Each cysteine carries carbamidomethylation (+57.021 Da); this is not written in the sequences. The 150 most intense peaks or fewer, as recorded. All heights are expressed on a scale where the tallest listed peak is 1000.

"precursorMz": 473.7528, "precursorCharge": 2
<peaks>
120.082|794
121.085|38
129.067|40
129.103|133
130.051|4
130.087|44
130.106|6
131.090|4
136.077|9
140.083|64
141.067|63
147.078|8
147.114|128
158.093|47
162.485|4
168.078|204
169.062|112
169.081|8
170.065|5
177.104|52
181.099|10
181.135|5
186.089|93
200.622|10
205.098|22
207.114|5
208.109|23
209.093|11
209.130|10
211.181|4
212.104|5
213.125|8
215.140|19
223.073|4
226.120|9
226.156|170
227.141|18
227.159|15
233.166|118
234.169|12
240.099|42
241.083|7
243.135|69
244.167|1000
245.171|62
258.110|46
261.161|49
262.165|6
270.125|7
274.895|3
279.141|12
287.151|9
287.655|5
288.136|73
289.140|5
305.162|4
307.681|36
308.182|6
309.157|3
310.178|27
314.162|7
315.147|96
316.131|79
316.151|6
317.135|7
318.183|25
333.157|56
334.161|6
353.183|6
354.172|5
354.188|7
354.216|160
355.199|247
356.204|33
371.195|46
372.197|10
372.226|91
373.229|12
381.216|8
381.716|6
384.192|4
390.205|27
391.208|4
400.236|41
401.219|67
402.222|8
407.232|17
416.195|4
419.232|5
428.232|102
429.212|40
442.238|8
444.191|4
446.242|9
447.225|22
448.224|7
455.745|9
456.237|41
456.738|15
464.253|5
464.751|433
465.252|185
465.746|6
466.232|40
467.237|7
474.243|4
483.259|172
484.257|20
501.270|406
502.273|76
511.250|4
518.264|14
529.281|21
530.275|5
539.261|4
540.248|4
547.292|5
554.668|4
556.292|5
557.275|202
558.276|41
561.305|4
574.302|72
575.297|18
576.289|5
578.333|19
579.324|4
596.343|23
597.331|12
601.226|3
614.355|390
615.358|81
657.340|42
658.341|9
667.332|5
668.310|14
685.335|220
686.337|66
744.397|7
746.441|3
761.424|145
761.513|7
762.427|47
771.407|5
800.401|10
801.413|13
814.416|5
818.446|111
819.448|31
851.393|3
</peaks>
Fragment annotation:
y1 147.114
y2 244.167
y3 372.226
y4 501.270
y5 614.355
y5^2 307.681
y6 761.424
y6^2 381.216
y7 818.446
b2 186.089
b3 333.157
b4 446.242
b7 800.401
y1-H2O 129.103
y1-NH3 130.087
y2-H2O 226.156
y2-NH3 227.141
y3-H2O 354.216
y3-NH3 355.199
y4-H2O 483.259
y5-H2O 596.343
y5-NH3 597.331
y6-NH3 744.397
y7-NH3 801.413
b2-H2O 168.078
b2-NH3 169.062
b3-H2O 315.147
b3-NH3 316.131
b4-H2O 428.232
b4-NH3 429.212
b5-H2O 557.275
b6-H2O 685.335
a2 158.093
a3 305.162
p-H2O^2 464.751
internal GF-CO 177.104
internal GF 205.098
internal LE-CO 215.140
internal QP 226.120
internal FL-CO 233.166
internal EQ-H2O 240.099
internal LE 243.135
internal EQ 258.110
internal FL 261.161
internal GFL 318.183
internal LEQ-H2O 353.183
internal LEQ 371.195
internal FLE-H2O 372.197
internal FLE 390.205
internal GFLE 447.225
internal FLEQ 518.264
Imm-F 120.082
Imm-F iso1 121.085
y1-H2O iso1 130.106
y1-NH3 iso1 131.090
b2-H2O iso1 169.081
b2-NH3 iso1 170.065
y2-H2O iso1 227.159
internal FL-CO iso1 234.169
y2 iso1 245.171
internal FL iso1 262.165
y5^2 iso1 308.182
b3-H2O iso1 316.151
b3-NH3 iso1 317.135
b3 iso1 334.161
y3-NH3 iso1 356.204
y3 iso1 373.229
y6^2 iso1 381.716
internal FLE iso1 391.208
p-H2O^2 iso1 465.252
y4 iso1 502.273
b5-H2O iso1 558.276
y5 iso1 615.358
b6-H2O iso1 686.337
y6 iso1 762.427
y7 iso1 819.448
Putative peptide: QGFLEQPK
Match probability: 99%
PTMs: none
Theoretical neutral mass: 945.4920 Da
Mass error: -1.0 ppm
Share of listed intensity explained: 87%
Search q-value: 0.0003
Observed mass: 945.491 Da
Specificity: one end was not made by the enzyme
Order taken from the database: none

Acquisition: Digestion protease: trypsin. Instrument: Orbitrap Exploris 480, HCD.